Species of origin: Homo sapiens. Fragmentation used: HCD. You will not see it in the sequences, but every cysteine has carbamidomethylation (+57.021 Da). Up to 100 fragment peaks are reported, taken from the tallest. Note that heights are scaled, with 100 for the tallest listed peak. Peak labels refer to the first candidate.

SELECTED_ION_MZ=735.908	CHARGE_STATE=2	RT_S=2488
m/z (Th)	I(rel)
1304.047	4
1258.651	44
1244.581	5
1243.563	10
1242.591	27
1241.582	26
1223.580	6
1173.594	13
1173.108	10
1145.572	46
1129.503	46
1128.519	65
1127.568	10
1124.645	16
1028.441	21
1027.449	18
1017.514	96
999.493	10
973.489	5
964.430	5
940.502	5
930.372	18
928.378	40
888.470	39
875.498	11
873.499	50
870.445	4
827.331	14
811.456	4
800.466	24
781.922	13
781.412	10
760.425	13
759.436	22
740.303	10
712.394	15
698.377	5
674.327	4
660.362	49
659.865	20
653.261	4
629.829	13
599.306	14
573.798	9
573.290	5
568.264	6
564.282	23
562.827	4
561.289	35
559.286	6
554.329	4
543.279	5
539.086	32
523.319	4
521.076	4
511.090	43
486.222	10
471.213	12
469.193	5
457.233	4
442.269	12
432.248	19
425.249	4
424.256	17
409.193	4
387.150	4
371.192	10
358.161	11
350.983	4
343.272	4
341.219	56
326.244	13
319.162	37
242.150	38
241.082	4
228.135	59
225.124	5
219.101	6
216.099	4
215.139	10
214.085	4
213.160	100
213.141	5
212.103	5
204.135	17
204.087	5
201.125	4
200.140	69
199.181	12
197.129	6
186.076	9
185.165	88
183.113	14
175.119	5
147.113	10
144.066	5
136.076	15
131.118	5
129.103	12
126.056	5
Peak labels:
147.11	y1
204.14	y2
319.16	y3
432.25	y4
561.29	y5
660.36	y6
759.44	y7
888.47	y8
1017.51	y9
1145.57	y10
573.29	y10(2+)
1258.65	y11
629.83	y11(2+)
213.16	b2
326.24	b3
712.39	b6
811.46	b7
129.10	y1-18
543.28	y5-18
999.49	y9-18
1127.57	y10-18
564.28	y10-18(2+)
185.17	a2
341.22	int(VIQ)
358.16	int(EEV)
371.19	int(IQE)
387.15	int(QEE)
457.23	int(EEVV)
486.22	int(QEEV)
ID: IVIQEEVVEIDGK
Conf.: 0.99
PTMs: none | Formula: C65H111N15O23 | Bond coverage: 11 of 12 | Order not fixed by the main ion series: I1-V2